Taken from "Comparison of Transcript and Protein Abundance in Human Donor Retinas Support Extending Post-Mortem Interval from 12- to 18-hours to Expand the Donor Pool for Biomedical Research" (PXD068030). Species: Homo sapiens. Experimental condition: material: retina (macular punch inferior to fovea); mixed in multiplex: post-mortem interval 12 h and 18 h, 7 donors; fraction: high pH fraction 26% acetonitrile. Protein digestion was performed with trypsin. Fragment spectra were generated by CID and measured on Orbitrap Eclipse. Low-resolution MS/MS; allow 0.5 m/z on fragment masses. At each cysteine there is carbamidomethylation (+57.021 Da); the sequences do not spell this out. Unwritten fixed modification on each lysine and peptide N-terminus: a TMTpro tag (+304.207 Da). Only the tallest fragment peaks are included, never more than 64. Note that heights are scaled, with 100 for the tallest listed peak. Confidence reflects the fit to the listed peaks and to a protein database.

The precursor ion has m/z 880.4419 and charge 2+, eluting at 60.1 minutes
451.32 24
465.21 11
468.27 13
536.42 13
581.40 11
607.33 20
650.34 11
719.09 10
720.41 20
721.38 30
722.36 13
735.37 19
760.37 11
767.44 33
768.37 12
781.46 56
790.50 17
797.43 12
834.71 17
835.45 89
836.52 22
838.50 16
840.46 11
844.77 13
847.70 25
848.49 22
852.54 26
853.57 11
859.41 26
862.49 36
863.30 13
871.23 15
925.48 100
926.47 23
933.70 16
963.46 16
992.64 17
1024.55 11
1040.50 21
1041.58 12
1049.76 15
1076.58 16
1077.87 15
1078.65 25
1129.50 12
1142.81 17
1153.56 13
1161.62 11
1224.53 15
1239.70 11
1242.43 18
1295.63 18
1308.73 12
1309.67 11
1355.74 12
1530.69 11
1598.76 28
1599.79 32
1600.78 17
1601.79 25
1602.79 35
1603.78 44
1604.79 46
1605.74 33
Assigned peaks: y(6) 797.43 | y(8) 925.48 | y(9) 1040.50 | y(10) 1153.56 | y(11) 1224.53 | y(12) 1295.63 | b(1) 465.21 | b(2) 536.42 | b(3) 607.33 | b(4) 720.41 | b(5) 835.45 | b(7) 963.46 | b(8) 1076.58 | b(9) 1239.70 | b(5) M+1 836.52 | y(8) M+1 926.47 | y(9) M+1 1041.58
Proposed peptides:
- CAALDGAIYCVSR (prob. 99%)
Chemical formula: C68[13C]7H123N19[15N]2O23S2; Monoisotopic mass: 1758.8718 Da; Error: -1.4 ppm; Intensity explained: 31%; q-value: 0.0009; Species: Homo sapiens; Neutral mass: 1758.869 Da; Order taken from the database: G6-A7, C10-R13